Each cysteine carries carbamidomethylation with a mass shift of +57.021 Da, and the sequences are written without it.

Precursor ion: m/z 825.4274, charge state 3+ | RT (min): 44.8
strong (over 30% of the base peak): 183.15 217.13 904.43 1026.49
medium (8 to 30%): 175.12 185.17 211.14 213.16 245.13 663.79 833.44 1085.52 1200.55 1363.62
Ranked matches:
1. IVPLPFPSLFYDHDSSLELER [good, 90%]
Mods: none; Molecular formula: C116H172N26O34; Calculated monoisotopic mass: 2473.2529 Da; Mass error: +3.0 ppm; Matched intensity: 97%; Bonds covered: 8 of 20; Order taken from the database: I1-V2, P3-L4, P5-F6, P7-F10, H13-D14, S15-E20
Labelled peaks:
175.12,y1+
833.44,y7+
1085.52,y9+
1200.55,y10+
1363.62,y11+
904.43,y15++
1026.49,y17++
213.16,b2+
185.17,a2+
183.15,int(PL-CO)
211.14,int(PL)
217.13,int(PF-CO)
245.13,int(PF)

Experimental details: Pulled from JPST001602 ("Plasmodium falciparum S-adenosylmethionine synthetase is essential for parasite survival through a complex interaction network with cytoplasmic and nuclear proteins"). Experimental condition: organism: Plasmodium falciparum; strain: NF54; extract: streptavidin pull-down of biotinylated proteins; method: nanoLC-MS/MS Orbitrap Exploris 480 DDA positive mode. Proteins were subjected to digestion with trypsin. Precursor fragmentation: HCD.